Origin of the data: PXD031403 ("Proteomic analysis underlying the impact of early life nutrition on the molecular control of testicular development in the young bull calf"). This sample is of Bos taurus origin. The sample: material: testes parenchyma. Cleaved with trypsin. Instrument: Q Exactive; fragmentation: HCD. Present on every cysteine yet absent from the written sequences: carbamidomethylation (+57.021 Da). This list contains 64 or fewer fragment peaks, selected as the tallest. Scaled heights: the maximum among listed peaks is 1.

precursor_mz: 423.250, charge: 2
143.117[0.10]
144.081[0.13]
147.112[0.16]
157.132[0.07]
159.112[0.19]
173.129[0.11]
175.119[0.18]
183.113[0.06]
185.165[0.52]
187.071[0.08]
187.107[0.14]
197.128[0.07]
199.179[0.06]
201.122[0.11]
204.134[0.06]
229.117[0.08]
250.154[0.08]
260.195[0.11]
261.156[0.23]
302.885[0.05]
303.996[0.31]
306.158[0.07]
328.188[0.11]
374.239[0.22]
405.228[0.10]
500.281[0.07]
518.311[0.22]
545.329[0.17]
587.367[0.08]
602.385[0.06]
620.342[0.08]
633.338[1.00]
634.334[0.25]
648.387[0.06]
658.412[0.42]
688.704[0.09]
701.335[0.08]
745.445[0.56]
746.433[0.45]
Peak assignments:
y1 175.119
a2 185.165
y2 306.158
b3 328.188
y3 405.228
y4 518.311
y5 633.338
Hits:
#1 VLDLVMR (99%)
Modifications: none
Theoretical neutral mass: 844.4841 Da
Share of listed intensity explained: 32%
Cleavages seen: 5 of 6
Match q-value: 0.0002
Protein: Clustered mitochondria protein homolog (CLUH, A0A3Q1LJJ5)
Residues: 986-992
Precursor neutral mass: 844.485 Da
Order taken from the database: V1-L2